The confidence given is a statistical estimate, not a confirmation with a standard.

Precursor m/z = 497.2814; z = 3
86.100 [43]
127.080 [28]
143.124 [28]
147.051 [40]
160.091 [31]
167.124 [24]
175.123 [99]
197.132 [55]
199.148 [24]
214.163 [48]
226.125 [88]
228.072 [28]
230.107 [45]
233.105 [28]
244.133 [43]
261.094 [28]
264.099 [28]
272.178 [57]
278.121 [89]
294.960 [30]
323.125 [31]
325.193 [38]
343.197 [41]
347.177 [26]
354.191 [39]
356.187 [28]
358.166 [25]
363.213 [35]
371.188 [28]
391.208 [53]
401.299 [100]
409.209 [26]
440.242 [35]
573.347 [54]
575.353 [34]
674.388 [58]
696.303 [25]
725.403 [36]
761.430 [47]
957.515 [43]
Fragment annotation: y3 at 401.299, y1 at 175.123, b2 at 278.121, y6 at 674.388, y5 at 573.347, b3 at 391.208, y7 at 761.430, b9-NH3 at 957.515, immonium L/I at 86.100, int NIP at 325.193, a3 at 363.213, b2-NH3 at 261.094
Likeliest peptide: YNIPQISTGDILR
Probability correct: 99%
PTMs: none | Molecular formula: C66H108N18O21 | Calculated monoisotopic mass: 1488.7936 Da | Precursor mass error: +19.3 ppm | Bonds covered: 7 of 12 | Precursor neutral mass: 1488.822 Da | Residues whose order the peaks leave open: Y1-N2, P4-I6, G9-D10

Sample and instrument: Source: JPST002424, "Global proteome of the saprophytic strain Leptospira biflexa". Experimental condition: organism: Leptospira biflexa; strain: serovar Patoc strain Patoc 1 (Paris); fraction: gel section 9. Digestion protease: trypsin. Acquired on Q Exactive.